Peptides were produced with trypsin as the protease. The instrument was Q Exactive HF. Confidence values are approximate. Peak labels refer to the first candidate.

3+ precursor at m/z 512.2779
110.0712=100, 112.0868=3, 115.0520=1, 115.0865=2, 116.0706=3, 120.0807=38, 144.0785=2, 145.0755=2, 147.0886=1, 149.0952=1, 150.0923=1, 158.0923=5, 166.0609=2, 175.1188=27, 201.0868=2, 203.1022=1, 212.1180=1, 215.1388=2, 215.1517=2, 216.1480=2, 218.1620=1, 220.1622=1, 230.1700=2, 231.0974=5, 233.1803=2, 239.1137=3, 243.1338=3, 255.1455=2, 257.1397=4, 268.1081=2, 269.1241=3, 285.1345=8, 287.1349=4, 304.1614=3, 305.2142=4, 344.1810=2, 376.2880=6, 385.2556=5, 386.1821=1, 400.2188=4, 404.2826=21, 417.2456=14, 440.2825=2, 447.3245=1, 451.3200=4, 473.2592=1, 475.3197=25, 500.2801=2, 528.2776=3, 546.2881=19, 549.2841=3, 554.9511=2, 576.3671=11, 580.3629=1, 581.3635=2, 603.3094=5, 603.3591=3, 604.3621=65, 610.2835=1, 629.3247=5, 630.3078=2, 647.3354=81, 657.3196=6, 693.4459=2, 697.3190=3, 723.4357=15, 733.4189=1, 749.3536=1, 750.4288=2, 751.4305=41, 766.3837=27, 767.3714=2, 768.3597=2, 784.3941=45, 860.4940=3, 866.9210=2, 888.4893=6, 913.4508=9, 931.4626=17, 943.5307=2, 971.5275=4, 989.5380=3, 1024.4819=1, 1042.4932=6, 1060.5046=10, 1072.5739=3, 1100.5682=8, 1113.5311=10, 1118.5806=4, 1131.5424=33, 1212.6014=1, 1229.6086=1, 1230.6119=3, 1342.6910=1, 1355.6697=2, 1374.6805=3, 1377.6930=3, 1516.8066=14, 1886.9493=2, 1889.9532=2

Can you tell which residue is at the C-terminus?
Arginine, written R.

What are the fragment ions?
175.1188  y1 +R
304.1614  y2 +E
417.2456  y3 +L
546.2881  y4 +E
647.3354  y5 +T
784.3941  y6 +H
931.4626  y7 +F
1060.5046  y8 +E
1131.5424  y9 +A
404.2826  b1 +(tmtpro)-V
475.3197  b2 +A
604.3621  b3 +E
751.4305  b4 +F
888.4893  b5 +H
989.5380  b6 +T
1118.5806  b7 +E
158.0923  y1-NH3
287.1349  y2-NH3
400.2188  y3-NH3
528.2776  y4-H2O
629.3247  y5-H2O
630.3078  y5-NH3
766.3837  y6-H2O
767.3714  y6-NH3
913.4508  y7-H2O
1042.4932  y8-H2O
1113.5311  y9-H2O
733.4189  b4-H2O
971.5275  b6-H2O
1100.5682  b7-H2O
1342.6910  b9-H2O
376.2880  a1
447.3245  a2
576.3671  a3
723.4357  a4
860.4940  a5
201.0868  AE internal
203.1022  TE-CO internal
215.1388  EL-CO internal
231.0974  TE internal
239.1137  HT internal
243.1338  EL internal
257.1397  FH-CO internal
285.1345  FH internal
344.1810  TEL internal
386.1821  FHT internal
110.0712  H immonium
112.0868  R-NH3 immonium
120.0807  F immonium
305.2142  tag ion

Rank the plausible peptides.
(tmtpro)-VAEFHTELER
Conf.: confident

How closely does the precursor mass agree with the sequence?
theoretical_mz=512.2777; error=+0.4 ppm.

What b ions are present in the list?
b1, b2, b3, b4, b5, b6 and b7.

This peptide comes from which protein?
26S proteasome non-ATPase regulatory subunit 8 (Psmd8, F1LMQ3), residues 208 to 217.

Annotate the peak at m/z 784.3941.
The peak at m/z 784.3941 is assigned to y6, which represents the last 6 residues (HTELER), charge 1+.